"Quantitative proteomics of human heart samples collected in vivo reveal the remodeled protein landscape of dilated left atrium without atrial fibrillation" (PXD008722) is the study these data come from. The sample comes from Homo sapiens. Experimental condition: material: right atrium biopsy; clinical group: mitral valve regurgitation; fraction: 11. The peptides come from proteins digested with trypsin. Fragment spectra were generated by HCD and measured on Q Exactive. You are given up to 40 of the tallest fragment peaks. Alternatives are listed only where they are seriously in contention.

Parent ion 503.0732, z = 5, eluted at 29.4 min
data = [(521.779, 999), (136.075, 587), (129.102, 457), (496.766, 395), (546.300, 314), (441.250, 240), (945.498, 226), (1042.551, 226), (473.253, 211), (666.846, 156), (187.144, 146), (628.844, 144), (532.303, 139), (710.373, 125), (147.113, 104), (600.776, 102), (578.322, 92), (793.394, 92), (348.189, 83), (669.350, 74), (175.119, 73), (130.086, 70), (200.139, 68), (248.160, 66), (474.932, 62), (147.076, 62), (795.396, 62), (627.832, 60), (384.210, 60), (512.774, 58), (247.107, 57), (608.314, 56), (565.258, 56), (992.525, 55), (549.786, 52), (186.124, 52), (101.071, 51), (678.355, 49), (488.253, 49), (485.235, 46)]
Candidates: unidentified